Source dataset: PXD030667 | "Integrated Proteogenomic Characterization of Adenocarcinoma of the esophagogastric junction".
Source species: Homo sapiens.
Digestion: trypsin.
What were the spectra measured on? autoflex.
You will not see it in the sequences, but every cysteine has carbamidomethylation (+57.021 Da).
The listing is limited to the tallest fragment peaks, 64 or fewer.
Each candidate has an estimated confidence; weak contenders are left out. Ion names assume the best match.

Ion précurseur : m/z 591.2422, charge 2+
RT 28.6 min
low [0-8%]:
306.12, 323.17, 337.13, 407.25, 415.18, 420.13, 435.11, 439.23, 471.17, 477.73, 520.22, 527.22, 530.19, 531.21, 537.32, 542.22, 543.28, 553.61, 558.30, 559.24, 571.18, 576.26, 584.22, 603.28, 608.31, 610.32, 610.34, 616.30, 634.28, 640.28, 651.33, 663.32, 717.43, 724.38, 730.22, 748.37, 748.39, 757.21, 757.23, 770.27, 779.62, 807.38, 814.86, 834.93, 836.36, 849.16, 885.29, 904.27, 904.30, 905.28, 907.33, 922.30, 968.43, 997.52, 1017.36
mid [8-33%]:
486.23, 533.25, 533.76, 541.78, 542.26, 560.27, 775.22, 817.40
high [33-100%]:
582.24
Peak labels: y_5 at 651.33; y_6 at 748.39; b_6 at 775.22; b_7 at 922.30; y_7-H3PO4 at 817.40; y_8-H3PO4 2+ at 477.73; b_6-H2O at 757.21; b_7-H2O at 904.30; b_8-H2O at 1017.36; p-H3PO4 2+ at 542.26; p-H2O 2+ at 582.24
Hits:
#1 EHS[Phospho]PDEFIK [99%]
Formula: C49H73N12O20P
Error: -8.7 ppm
Share of listed intensity explained: 37%
Bond coverage: 4 of 8
Source protein: N-myc-interactor (NMI, Q13287)
Species: Homo sapiens
Order not fixed by the main ion series: E1-S3, D5-E6, I8-K9